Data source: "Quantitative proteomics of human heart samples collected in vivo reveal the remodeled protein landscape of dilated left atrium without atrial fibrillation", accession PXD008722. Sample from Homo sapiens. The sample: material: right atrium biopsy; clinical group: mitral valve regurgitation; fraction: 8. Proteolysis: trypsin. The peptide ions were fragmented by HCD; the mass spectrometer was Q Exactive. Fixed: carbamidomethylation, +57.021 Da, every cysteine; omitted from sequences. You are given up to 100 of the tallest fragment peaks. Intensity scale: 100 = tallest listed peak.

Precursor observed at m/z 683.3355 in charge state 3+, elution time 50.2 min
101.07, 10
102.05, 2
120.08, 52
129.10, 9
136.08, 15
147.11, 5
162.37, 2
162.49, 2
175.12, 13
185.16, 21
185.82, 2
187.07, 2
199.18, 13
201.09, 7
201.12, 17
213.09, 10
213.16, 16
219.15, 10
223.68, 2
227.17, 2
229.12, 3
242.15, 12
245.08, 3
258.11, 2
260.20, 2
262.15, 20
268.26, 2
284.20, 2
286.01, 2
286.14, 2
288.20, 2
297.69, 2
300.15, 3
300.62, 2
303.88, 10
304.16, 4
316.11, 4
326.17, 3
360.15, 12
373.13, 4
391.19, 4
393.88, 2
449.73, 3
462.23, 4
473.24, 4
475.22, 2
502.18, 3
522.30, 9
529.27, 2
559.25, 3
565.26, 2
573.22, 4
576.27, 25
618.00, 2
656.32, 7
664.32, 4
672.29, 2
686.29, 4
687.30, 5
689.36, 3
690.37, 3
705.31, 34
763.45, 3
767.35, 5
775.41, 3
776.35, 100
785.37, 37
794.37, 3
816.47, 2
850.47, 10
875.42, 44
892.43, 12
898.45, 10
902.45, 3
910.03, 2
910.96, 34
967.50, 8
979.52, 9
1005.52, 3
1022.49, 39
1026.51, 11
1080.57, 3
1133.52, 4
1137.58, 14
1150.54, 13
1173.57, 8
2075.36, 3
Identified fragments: imm. Q at 101.07, imm. E at 102.05, imm. F at 120.08, y1 at 175.12, a2 at 185.16, internal DA at 187.07, internal AE at 201.09, b2 at 213.16, internal IQ at 242.15, internal ED at 245.08, internal AGE at 258.11, y2 at 262.15, b3 at 284.20, internal GEI at 300.15, internal AED at 316.11, internal EDAG at 373.13, y3 at 391.19, y4 at 462.23, y5-NH3 at 559.25, y5 at 576.27, b7 at 656.32, y6-H2O at 687.30, y6 at 705.31, b8-H2O at 767.35, y7 at 776.35, b8 at 785.37, y8 at 875.42, b9 at 898.45, y9 at 1022.49, b10 at 1026.51, y10-NH3 at 1133.52, y10 at 1150.54, b11 at 1173.57
Candidate: VLAEDAGEIQFVAENAESR
Probability correct: 99%
Elemental formula: C87H138N24O33
Monoisotopic mass: 2046.9858 Da
Source protein: Obscurin (OBSCN, Q5VST9)
Position in protein: 2262-2280
Species: Homo sapiens
Residues whose order the peaks leave open: V1-L2, E4-G7